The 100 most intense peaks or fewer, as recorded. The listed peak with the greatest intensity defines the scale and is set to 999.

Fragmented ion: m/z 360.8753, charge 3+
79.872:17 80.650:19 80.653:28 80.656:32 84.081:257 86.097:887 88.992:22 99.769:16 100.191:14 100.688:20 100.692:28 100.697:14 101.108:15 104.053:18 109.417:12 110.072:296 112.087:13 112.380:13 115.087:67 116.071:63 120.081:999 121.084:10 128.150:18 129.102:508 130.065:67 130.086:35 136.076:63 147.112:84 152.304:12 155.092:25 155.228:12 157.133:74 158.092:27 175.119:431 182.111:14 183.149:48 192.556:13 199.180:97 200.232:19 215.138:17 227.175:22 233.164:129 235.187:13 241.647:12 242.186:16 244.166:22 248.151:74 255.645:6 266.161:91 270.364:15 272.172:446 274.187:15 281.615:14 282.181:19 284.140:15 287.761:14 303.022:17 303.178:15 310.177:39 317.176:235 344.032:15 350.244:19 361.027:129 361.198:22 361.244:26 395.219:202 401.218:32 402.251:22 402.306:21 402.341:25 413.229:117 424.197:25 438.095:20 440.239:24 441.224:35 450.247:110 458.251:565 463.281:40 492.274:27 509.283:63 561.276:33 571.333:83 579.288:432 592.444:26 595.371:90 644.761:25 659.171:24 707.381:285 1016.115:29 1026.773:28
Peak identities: 175.12 is y1 | 272.17 is y2 | 458.25 is y3 | 571.33 is y4 | 266.16 is b2 | 413.23 is b3 | 255.65 is b4²⁺ | 158.09 is y1-NH3 | 440.24 is y3-H2O | 441.22 is y3-NH3 | 248.15 is b2-H2O | 395.22 is b3-H2O | 492.27 is b4-H2O | 303.18 is b5-H2O²⁺ | 284.14 is internal WP | 84.08 is immonium K-NH3 | 86.10 is immonium L/I | 101.11 is immonium K | 110.07 is immonium H | 112.09 is immonium R-NH3 | 120.08 is immonium F | 121.08 is immonium F 13C
Match: HKFPIWPR
Confidence: very strong, 99%
PTMs: none | Calculated mass: 1079.6029 Da | Error: +1.1 ppm | Matched intensity: 56% | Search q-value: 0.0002 | Precursor neutral mass: 1079.604 Da

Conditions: The sample was obtained from Schistosoma mansoni. Sample conditions: material: esophageal fragment; time: adult, 45 days after mouse infection. The protein sample was treated with trypsin for digestion.